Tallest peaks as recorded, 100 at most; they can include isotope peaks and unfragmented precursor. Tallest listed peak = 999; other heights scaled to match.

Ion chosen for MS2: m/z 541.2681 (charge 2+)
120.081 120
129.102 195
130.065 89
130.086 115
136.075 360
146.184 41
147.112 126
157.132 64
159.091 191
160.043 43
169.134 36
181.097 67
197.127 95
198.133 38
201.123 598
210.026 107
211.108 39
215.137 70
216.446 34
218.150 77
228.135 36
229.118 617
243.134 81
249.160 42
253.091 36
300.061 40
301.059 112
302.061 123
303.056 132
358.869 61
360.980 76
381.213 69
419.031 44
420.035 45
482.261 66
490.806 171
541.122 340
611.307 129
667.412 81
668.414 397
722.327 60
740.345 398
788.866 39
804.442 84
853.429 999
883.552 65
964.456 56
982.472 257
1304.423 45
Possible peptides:
1. VEIEETYAK | 0.90
Modifications: none
Molecular formula: C48H76N10O18
Calculated mass: 1080.5339 Da
Explained intensity: 59%
Bonds covered: 8 of 8
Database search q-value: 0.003
Precursor neutral mass: 1080.522 Da
Peptide ends: one end was not made by the enzyme
Order taken from the database: none
Ion assignments: 853.429 y_7, 229.118 b_2, 201.123 a_2, 740.345 y_6, 136.075 imm(Y), 982.472 y_8, 129.102 y_1-H2O, 611.307 y_5, 147.112 y_1, 130.086 y_1-NH3, 243.134 EI internal, 218.150 y_2, 215.137 EI-CO internal, 381.213 y_3, 482.261 y_4, 964.456 y_8-H2O, 211.108 b_2-H2O

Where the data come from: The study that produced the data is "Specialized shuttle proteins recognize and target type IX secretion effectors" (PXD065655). Sample origin: Flavobacterium johnsoniae. Experimental condition: strain: CJ1827 (streptomycin-resistant derivative of ATCC 17061); material: cell lysate; medium: Casitone Yeast Extract (CYE); extract: anti-GFP co-immunoprecipitation after DSSO cross-linking. Cleavage enzyme: trypsin. Instrument: Q Exactive Plus. Note that fragments of known charge are reported as if singly charged.